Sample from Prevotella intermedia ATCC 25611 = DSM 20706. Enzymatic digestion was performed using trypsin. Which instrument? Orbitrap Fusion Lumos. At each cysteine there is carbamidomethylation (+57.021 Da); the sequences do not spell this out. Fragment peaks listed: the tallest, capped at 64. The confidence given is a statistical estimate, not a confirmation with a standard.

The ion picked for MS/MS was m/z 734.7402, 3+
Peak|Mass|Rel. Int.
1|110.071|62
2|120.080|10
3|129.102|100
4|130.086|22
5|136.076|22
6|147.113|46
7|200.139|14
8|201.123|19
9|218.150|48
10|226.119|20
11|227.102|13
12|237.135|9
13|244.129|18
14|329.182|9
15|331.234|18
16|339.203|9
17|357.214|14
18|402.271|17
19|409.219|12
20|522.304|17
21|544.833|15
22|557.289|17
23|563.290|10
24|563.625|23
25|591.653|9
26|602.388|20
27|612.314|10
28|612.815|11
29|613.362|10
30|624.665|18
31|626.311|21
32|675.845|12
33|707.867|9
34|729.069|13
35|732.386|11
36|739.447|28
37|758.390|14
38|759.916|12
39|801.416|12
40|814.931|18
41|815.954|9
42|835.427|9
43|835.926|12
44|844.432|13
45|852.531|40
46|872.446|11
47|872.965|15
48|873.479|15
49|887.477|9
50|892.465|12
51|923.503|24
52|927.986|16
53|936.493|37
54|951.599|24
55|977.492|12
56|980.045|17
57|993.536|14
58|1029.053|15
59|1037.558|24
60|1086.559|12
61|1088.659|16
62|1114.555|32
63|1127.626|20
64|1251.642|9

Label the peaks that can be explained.
y1 (147.113); y2 (218.150); y3 (331.234); y4 (402.271); y6 (602.388); y7 (739.447); y8 (852.531); y9 (951.599); y10 (1088.659); y10(2+) (544.833); y11(2+) (613.362); y14(2+) (815.954); y16(2+) (923.503); y17(2+) (980.045); y18(2+) (1037.558); b2 (244.129); b3 (357.214); b8 (977.492); b9 (1114.555); b10(2+) (626.311); b11(2+) (675.845); b12(2+) (732.386); b14(2+) (844.432); b16(2+) (936.493); y1-H2O (129.102); y1-NH3 (130.086); y2-H2O (200.139); y2-NH3 (201.123); y18-NH3(2+) (1029.053); b2-H2O (226.119); b2-NH3 (227.102); b3-H2O (339.203); b14-H2O(2+) (835.427); b14-NH3(2+) (835.926); b15-NH3(2+) (892.465); b16-NH3(2+) (927.986); a9 (1086.559); p-NH3(3+) (729.069); internal-HV (237.135); internal-ITN (329.182); internal-HSLA (409.219); imm. H (110.071); imm. Y (136.076)

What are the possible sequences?
KDITNLYEHHVLHSLAIAK
Assignment confidence: 0.99

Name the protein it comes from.
Ribosomal RNA small subunit methyltransferase G (rsmG, A0A2G8I8A8), residues 40 to 58.

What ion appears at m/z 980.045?
Ion: y17(2+). m/z: 980.045. Corresponds to the last 17 residues (ITNLYEHHVLHSLAIAK), charge 2+.